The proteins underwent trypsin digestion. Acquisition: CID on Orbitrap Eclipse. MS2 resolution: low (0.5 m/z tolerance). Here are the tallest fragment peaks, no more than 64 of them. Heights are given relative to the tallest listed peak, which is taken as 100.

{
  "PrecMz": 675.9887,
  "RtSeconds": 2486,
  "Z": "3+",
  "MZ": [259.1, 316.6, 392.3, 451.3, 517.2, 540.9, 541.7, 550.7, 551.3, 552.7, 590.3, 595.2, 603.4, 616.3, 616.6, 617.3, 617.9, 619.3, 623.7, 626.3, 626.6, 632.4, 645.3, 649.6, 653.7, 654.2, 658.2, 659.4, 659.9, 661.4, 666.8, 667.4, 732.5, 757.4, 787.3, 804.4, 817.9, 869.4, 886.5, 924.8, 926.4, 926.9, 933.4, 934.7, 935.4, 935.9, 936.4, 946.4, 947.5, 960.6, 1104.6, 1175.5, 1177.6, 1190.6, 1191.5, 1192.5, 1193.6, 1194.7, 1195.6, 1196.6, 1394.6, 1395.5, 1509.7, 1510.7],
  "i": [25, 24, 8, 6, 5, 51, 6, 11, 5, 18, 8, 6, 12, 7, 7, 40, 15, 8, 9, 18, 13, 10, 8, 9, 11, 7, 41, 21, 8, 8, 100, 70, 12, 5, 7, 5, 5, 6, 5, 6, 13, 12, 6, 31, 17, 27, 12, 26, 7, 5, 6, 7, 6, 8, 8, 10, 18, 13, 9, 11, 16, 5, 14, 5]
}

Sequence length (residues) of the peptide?
16 residues.

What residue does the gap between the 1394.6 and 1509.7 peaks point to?
A difference of 115.1 is observed; it matches aspartate (D), residue mass 115.0.

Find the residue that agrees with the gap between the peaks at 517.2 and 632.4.
A difference of 115.2 is observed; it matches aspartate (D), residue mass 115.0.

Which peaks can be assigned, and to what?
517.2 (y4); 259.1 (y4 2+); 632.4 (y5); 316.6 (y5 2+); 804.4 (y7); 540.9 (y9 2+); 626.6 (y11 2+); 817.9 (y15 2+); 392.3 (b1); 603.4 (b3); 946.4 (b7); 1394.6 (b11); 1509.7 (b12); 926.4 (b15 2+); 787.3 (y7-NH3); 1177.6 (y10-H2O); 617.9 (y11-H2O 2+); 757.4 (b5-NH3); 947.5 (b7 M+1); 1395.5 (b11 M+1); 1510.7 (b12 M+1)

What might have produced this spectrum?
1. [+304.2071]-SPNGNGDYLGDDGRER [99%]

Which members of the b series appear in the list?
b1, b3, b7, b11, b12 and b15.

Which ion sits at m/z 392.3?
It is b1 at m/z 392.3: the first residue (S), charge 1+.